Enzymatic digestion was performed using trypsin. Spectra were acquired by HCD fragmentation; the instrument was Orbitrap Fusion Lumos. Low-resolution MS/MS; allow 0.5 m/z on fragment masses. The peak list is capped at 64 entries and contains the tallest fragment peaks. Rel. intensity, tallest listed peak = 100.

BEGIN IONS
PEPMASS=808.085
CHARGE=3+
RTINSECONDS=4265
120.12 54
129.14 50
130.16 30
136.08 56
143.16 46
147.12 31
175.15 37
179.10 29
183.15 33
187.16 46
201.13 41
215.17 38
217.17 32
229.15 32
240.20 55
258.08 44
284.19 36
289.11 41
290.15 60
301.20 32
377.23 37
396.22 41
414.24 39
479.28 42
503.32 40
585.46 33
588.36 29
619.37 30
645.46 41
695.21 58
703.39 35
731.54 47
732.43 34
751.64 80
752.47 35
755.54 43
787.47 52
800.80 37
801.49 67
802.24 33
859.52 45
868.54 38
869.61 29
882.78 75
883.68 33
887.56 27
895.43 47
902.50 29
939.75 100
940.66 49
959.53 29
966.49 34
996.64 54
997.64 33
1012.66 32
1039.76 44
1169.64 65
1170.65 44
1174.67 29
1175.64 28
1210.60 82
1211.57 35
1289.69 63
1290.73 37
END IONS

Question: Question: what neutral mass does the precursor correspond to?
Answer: Evaluating 3 × (m/z − 1.00728) gives 2421.233 Da.

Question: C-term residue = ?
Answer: Arginine [R].

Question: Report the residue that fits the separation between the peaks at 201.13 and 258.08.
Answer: The interval measures 56.95 and matches glycine (G), residue mass 57.02.

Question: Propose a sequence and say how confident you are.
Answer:
* [+42.0106]-ASGSSLNYVLVDSEVKLDQSLR [99%]

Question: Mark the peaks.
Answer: y1 (175.15) | y4 (503.32) | y6 (731.54) | y7 (859.52) | y10 (1174.67) | y11 (1289.69) | y11++ (645.46) | y12++ (695.21) | y13++ (751.64) | y14++ (800.80) | y15++ (882.78) | y16++ (939.75) | y18++ (1039.76) | b2 (201.13) | b3 (258.08) | y3-H2O++ (179.10) | precursor-H2O+++ (802.24) | immonium Y (136.08) | y11 iso1 (1290.73)

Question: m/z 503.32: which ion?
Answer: For m/z 503.32, the assignment is y4: the last 4 residues (QSLR), charge 1+.

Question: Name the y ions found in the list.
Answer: y1, y4, y6, y7, y10, y11, y12, y13, y14, y15, y16 and y18.

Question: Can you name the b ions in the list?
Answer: b2 and b3.